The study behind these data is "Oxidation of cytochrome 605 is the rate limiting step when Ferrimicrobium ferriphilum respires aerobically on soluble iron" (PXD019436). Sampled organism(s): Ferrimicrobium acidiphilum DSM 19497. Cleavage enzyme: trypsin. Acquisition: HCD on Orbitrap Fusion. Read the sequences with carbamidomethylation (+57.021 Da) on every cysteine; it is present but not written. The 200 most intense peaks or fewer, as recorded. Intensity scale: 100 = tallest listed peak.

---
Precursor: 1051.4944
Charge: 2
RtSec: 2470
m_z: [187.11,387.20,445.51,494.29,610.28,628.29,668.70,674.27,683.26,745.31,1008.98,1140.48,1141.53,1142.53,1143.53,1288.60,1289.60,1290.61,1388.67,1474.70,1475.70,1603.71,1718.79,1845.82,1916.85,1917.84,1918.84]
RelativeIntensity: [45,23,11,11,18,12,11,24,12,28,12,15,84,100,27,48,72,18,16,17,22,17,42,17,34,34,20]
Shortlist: {"EVGVNESVFPLWAGDDPDR": "90%"}
Mods: none; Calculated monoisotopic mass: 2100.9752 Da; Intensity explained: 64%; Cleavages seen: 7 of 18; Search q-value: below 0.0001; From protein: NAD dependent epimerase/dehydratase family protein (FEAC_21240, A0A0D8FSM1); Species: Ferrimicrobium acidiphilum
Matched peaks: 387.20 y3, 610.28 b6-H2O, 628.29 b6, 674.27 y6, 745.31 y7, 1141.53 y10, 1142.53 y10 isotope, 1143.53 y10 2nd isotope, 1288.60 y11, 1289.60 y11 isotope, 1290.61 y11 2nd isotope, 1474.70 y13, 1475.70 y13 isotope, 1603.71 y14